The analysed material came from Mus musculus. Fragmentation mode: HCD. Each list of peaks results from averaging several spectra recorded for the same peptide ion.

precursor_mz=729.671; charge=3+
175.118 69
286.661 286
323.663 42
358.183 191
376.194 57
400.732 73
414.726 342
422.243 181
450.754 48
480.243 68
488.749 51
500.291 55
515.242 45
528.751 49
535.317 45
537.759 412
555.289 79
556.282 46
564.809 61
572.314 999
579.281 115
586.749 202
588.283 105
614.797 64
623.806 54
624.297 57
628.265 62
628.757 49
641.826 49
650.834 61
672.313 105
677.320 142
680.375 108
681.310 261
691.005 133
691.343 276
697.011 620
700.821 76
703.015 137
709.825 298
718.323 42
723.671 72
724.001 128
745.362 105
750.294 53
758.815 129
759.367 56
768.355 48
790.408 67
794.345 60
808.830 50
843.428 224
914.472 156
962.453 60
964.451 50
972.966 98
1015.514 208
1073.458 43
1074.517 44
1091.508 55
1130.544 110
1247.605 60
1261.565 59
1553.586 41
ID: (itraq4)-GSNRSS(ph)LMDTADGVPVNSR (confidence 0.55); else (itraq4)-GSNRS(ph)SLMDTADGVPVNSR (confidence 0.25); else (itraq4)-GS(ph)NRSSLMDTADGVPVNSR (confidence 0.20)
Positional isomers that this scan does not fully resolve.
Protein match: Disco-interacting protein 2 homolog B (Dip2b, Q3UH60)
Protein positions: 251-269
Taxon: Mus musculus
Labelled peaks for the leading candidate: y(1) = 175.118, y(5) 2+ = 286.661, y(3)-H2O = 358.183, y(3) = 376.194, b(7)-H3PO4 2+ = 414.726, b(8)-H3PO4 2+ = 480.243, b(9)-H3PO4 2+ = 537.759, y(5)-NH3 = 555.289, y(5) = 572.314, b(9) 2+ = 586.749, b(10)-H3PO4 2+ = 588.283, b(11)-H3PO4 2+ = 623.806, b(11)-H3PO4 2+ 13C = 624.297, b(10)-H2O 2+ = 628.265, b(10)-NH3 2+ = 628.757, b(12)-H3PO4 2+ = 681.310, parent-H3PO4 3+ = 697.011, b(13)-H3PO4 2+ = 709.825, parent-H2O 3+ = 723.671, parent-NH3 3+ = 724.001, b(13)-NH3 2+ = 750.294, b(13) 2+ = 758.815, b(14)-H3PO4 2+ = 759.367, y(8) = 843.428, y(9) = 914.472, y(10) = 1015.514, b(9)-H3PO4 = 1074.517, y(11) = 1130.544, y(12) = 1261.565